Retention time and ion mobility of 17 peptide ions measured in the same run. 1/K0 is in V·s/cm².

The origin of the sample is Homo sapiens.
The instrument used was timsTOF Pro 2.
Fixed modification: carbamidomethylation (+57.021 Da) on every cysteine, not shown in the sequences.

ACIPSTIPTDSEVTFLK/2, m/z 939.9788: 80.3 min, 1/K0 1.156
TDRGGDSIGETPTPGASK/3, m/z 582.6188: 32.7 min, 1/K0 0.862
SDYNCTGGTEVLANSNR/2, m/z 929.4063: 45.7 min, 1/K0 1.097
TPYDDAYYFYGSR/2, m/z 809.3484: 67.7 min, 1/K0 1.071
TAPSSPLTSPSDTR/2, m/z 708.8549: 41.4 min, 1/K0 1.016
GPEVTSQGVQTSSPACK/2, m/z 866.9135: 37.9 min, 1/K0 1.080
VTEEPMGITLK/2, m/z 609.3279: 59.9 min, 1/K0 0.952
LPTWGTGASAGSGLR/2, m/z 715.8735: 60.1 min, 1/K0 1.007
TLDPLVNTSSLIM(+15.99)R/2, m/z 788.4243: 77.7 min, 1/K0 1.069
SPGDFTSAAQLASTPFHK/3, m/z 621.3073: 69.0 min, 1/K0 0.908
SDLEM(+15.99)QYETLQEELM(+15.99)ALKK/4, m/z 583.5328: 86.2 min, 1/K0 0.845
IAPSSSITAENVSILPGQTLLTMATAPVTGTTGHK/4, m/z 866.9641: 97.5 min, 1/K0 1.126
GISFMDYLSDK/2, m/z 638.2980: 81.8 min, 1/K0 0.962
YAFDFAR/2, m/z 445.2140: 60.0 min, 1/K0 0.831
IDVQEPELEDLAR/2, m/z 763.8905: 72.1 min, 1/K0 1.044
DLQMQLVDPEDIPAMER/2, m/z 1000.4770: 88.3 min, 1/K0 1.172
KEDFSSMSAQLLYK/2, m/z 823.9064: 66.5 min, 1/K0 1.081